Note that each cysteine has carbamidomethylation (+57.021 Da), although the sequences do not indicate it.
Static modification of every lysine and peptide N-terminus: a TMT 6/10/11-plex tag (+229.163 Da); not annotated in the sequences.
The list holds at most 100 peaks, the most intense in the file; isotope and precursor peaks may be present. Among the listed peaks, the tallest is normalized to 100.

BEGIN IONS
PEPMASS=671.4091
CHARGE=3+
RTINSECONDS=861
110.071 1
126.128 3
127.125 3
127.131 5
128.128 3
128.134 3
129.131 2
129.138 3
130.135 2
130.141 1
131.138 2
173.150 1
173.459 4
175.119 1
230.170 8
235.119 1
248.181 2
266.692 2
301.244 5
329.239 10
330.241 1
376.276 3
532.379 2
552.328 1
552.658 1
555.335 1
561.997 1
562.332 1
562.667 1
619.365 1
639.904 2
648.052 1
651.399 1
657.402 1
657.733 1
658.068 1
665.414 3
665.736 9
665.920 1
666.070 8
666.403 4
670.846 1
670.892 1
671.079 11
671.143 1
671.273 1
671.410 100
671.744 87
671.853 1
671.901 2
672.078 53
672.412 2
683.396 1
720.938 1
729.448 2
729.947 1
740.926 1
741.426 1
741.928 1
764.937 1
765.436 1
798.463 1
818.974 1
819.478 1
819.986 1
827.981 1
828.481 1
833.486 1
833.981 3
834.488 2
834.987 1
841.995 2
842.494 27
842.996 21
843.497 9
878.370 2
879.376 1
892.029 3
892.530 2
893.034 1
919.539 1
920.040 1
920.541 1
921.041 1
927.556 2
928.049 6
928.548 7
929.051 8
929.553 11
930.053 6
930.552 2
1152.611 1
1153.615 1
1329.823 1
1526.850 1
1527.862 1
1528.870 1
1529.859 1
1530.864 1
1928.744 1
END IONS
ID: VPEQPVKEDRK, probability 99%
Modifications: only the fixed ones
Molecular formula: C81[13C]12H157N20[15N]3O25
Theoretical neutral mass: 2011.2035 Da
Intensity explained: 80%
Bond coverage: 5 of 10
Protein match: A-kinase anchor protein 3 (AKAP3, O75969)
Position in protein: 617-627
Organism: Homo sapiens
Neutral mass: 2011.205 Da
What each peak is: 126.13: reporter ion; 127.13: reporter ion; 127.13: reporter ion; 128.13: reporter ion; 128.13: reporter ion; 129.13: reporter ion; 129.14: reporter ion; 130.14: reporter ion; 130.14: reporter ion; 131.14: reporter ion; 230.17: intact tag; 266.69: y2++; 301.24: a1; 329.24: b1; 330.24: b1 isotope; 376.28: y1; 532.38: y2; 555.34: b3; 562.00: y10+++; 562.33: y10+++ isotope; 562.67: y10+++ 2nd isotope; 665.41: y7++; 665.74: prec-NH3+++; 665.92: y7++ isotope; 666.07: prec-NH3+++ isotope; 666.40: prec-NH3+++ 2nd isotope; 671.41: prec+++; 671.74: prec+++ isotope; 672.08: prec+++ 2nd isotope; 672.41: prec+++ 3rd isotope; 683.40: b4; 720.94: y8-NH3++; 729.45: y8++; 729.95: y8++ isotope; 740.93: b9++; 741.43: b9++ isotope; 741.93: b9++ 2nd isotope; 818.97: b10++; 819.48: b10++ isotope; 819.99: b10++ 2nd isotope; 833.49: y10-H2O++; 833.98: y10-NH3++; 834.49: y10-NH3++ isotope; 834.99: y10-NH3++ 2nd isotope; 842.49: y10++; 843.00: y10++ isotope; 843.50: y10++ 2nd isotope; 1329.82: y7

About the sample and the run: The sample was taken from Homo sapiens. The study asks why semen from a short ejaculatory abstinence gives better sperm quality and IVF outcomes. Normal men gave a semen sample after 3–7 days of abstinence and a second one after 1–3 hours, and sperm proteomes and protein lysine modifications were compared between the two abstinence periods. Experimental condition: material: sperm from semen; clinical group: normal. The digesting enzyme was trypsin. Which instrument and fragmentation? Orbitrap Fusion and HCD.